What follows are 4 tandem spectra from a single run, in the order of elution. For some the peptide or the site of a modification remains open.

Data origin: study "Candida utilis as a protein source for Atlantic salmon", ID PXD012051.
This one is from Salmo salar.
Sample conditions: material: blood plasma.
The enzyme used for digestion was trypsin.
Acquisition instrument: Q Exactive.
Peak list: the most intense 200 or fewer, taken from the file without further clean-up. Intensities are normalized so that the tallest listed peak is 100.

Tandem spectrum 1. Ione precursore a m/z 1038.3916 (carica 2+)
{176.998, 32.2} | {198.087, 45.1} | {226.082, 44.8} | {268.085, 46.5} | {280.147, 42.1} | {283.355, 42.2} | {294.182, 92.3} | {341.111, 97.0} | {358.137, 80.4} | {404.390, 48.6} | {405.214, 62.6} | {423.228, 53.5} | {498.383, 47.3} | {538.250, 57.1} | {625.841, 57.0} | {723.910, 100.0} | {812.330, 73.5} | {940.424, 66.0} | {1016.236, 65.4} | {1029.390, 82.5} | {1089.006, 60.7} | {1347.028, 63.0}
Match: QNDC[Carbamidomethyl]GDNSDEKNC[Carbamidomethyl]DEFK picked at isotope +1
Match confidence: highly likely, 90%
Mods: carbamidomethylation on C4 and carbamidomethylation on C13 | Calculated mass: 2073.7640 Da | From protein: Complement component C6 (CO6, C0H9G0) | Observed mass: 2074.769 Da (M+1 peak)
Peak assignments: b2-NH3 = 226.082 | y2 = 294.182 | b3-NH3 = 341.111 | b3 = 358.137 | y3-H2O = 405.214 | y3 = 423.228 | y4 = 538.250 | y6 = 812.330 | y7 = 940.424 | precursor-NH3++ = 1029.390

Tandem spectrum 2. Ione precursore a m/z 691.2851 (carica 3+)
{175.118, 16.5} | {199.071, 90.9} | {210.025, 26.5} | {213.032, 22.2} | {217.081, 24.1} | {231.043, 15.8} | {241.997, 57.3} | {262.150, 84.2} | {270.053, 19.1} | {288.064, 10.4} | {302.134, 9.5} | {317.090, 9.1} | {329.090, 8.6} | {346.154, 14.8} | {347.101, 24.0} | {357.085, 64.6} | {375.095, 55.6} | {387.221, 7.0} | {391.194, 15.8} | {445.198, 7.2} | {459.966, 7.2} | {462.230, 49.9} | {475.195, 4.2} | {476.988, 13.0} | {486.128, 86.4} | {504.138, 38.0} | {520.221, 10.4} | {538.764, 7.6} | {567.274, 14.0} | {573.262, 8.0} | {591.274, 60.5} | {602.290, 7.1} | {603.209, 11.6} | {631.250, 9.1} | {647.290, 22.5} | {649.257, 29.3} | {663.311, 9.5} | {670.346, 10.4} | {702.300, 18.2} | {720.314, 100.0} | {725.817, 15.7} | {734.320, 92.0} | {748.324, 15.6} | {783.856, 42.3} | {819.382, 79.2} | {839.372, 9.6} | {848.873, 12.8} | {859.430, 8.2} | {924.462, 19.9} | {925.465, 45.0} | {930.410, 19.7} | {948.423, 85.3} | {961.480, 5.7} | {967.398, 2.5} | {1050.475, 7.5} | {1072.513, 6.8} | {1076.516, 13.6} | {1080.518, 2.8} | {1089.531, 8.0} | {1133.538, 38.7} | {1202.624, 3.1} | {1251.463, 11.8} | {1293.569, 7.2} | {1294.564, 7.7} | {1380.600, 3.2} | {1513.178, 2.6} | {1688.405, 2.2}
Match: C[Carbamidomethyl]LGSEGSSC[Carbamidomethyl]GQEVEEAESR picked at isotope +1
Match confidence: highly likely, 90%
Mods: carbamidomethylation on C1 and carbamidomethylation on C9 | Calculated mass: 2069.8266 Da | From protein: Biotinidase (LOC106570600, A0A1S3M651) | Observed mass: 2070.833 Da (M+1 peak)
Peak assignments: y1 = 175.118 | y2 = 262.150 | y3 = 391.194 | y4 = 462.230 | y5-H2O = 573.262 | y5 = 591.274 | y6-H2O = 702.300 | y6 = 720.314 | y7 = 819.382 | y8-H2O = 930.410 | y8 = 948.423

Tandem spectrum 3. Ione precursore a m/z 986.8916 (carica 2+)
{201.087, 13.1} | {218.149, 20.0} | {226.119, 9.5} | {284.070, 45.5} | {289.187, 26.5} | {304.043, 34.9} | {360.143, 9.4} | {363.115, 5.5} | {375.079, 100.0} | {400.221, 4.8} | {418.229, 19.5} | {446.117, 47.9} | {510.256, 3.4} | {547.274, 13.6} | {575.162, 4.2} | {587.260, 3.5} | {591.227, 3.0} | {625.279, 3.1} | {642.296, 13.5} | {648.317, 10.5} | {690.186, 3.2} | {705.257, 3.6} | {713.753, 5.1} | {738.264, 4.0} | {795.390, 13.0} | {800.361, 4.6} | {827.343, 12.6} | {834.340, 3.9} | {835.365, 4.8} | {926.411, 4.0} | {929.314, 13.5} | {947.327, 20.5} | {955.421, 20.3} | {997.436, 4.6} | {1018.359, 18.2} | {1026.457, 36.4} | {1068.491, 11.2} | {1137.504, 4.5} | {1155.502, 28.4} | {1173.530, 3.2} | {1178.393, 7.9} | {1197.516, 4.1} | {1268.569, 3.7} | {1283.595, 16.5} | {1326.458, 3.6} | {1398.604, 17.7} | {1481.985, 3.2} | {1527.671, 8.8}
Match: C[Pyro-carbamidomethyl]C[Carbamidomethyl]AAEDKEAC[Carbamidomethyl]FTEEAAK
Match confidence: highly likely, 90%
Mods: cyclised carbamidomethylation on C1, carbamidomethylation on C2 and carbamidomethylation on C10 | Calculated mass: 1971.7649 Da | From protein: Albumin 2-like (LOC106570911, A0A1S3M7K5) | Observed mass: 1971.769 Da
Peak assignments: int. AE = 201.087 | y2 = 218.149 | y3 = 289.187 | b2 = 304.043 | int. TEE = 360.143 | b3 = 375.079 | y4-H2O = 400.221 | y4 = 418.229 | b4 = 446.117 | y5 = 547.274 | b5 = 575.162 | y11++ = 642.296 | y6 = 648.317 | b6 = 690.186 | b12++ = 713.753 | y7 = 795.390 | y15++ = 835.365 | b8-H2O = 929.314 | b8 = 947.327 | y8 = 955.421 | b9 = 1018.359 | y9 = 1026.457 | y10-H2O = 1137.504 | y10 = 1155.502 | b10 = 1178.393 | y11 = 1283.595 | y12 = 1398.604 | y13 = 1527.671

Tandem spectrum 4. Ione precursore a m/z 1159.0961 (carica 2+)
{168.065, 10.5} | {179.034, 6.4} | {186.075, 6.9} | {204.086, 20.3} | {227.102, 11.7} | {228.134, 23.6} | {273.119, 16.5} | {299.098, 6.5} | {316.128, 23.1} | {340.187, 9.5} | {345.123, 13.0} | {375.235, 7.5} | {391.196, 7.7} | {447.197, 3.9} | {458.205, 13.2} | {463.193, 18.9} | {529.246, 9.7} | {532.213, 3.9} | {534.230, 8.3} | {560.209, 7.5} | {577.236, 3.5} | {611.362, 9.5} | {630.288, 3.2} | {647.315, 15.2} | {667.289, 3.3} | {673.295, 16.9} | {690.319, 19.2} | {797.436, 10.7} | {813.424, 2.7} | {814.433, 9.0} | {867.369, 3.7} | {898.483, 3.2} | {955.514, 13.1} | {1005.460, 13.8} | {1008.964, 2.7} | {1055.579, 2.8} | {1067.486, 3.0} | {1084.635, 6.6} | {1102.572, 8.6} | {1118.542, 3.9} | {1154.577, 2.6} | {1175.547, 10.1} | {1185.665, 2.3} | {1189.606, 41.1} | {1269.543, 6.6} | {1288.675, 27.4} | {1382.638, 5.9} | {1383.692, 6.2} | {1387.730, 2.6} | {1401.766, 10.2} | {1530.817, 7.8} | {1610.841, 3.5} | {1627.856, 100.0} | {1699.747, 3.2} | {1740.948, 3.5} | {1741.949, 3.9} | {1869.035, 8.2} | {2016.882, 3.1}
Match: [Carbamyl]-SGQFNLPEIVSFGTWHVVTR
Match confidence: more likely than not, 70%
Observed mass: 2316.178 Da
Peak assignments: int. PE = 227.102 | int. NL = 228.134 | b3-NH3 = 299.098 | b3 = 316.128 | int. LPE = 340.187 | y3 = 375.235 | int. VSFG = 391.196 | int. GQFN = 447.197 | b4 = 463.193 | b5-NH3 = 560.209 | b5 = 577.236 | y5 = 611.362 | b6-NH3 = 673.295 | b6 = 690.319 | y6 = 797.436 | y14++ = 814.433 | y7 = 898.483 | y8 = 955.514 | y9 = 1102.572 | y10 = 1189.606 | y11 = 1288.675 | y12 = 1401.766 | y13 = 1530.817 | y14-NH3 = 1610.841 | y14 = 1627.856 | y15 = 1740.948 | y15 13C = 1741.949